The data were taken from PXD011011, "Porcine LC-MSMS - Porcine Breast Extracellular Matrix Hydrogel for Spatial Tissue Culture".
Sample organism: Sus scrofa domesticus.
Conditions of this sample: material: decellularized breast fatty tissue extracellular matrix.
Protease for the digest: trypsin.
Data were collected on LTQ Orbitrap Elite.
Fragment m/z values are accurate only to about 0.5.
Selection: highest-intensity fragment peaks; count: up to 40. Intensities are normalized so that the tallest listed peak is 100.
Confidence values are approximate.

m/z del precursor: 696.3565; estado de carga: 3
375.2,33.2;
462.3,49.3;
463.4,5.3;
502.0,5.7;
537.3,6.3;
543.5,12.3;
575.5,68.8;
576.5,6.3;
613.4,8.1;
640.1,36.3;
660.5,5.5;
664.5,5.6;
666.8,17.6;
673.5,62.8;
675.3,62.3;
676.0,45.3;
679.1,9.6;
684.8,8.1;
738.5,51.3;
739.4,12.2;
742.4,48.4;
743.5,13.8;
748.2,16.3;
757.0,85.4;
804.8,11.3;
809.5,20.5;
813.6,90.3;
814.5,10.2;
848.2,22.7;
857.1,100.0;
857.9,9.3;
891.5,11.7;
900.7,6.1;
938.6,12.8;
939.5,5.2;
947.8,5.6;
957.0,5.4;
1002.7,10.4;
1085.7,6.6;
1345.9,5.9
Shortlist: {"RTQNLEPYFEAYISSLR": "near certain"}
Modified residues: none | Calculated monoisotopic mass: 2086.0484 Da | Explained intensity: 89% | Neutral mass: 2086.048 Da | Peptide ends: one end was not made by the enzyme | Order not fixed by the main ion series: R1-L5, P7-Y8, L16-R17
Fragment ions:
375.2,33.2 = y3+;
462.3,49.3 = y4+;
463.4,5.3 = y4+ 13C;
502.0,5.7 = b8++;
537.3,6.3 = unknown;
543.5,12.3 = y9++;
575.5,68.8 = y5+ or b9++;
576.5,6.3 = unknown;
613.4,8.1 = b5+;
640.1,36.3 = b10++;
660.5,5.5 = unknown;
664.5,5.6 = y11-H2O++;
666.8,17.6 = b11-H2O++ or b11-NH3++;
673.5,62.8 = y11++;
675.3,62.3 = b11++;
676.0,45.3 = unknown;
679.1,9.6 = unknown;
684.8,8.1 = unknown;
738.5,51.3 = y6+;
739.4,12.2 = y6+ 13C;
742.4,48.4 = b6+;
743.5,13.8 = b6+ 13C;
748.2,16.3 = b12-H2O++;
757.0,85.4 = b12++;
804.8,11.3 = b13-H2O++ or b13-NH3++;
809.5,20.5 = y7+;
813.6,90.3 = b13++;
814.5,10.2 = unknown;
848.2,22.7 = b14-H2O++;
857.1,100.0 = b14++;
857.9,9.3 = unknown;
891.5,11.7 = b15-H2O++;
900.7,6.1 = b15++;
938.6,12.8 = y8+;
939.5,5.2 = y8+ 13C;
947.8,5.6 = unknown;
957.0,5.4 = unknown;
1002.7,10.4 = b8+;
1085.7,6.6 = y9+;
1345.9,5.9 = y11+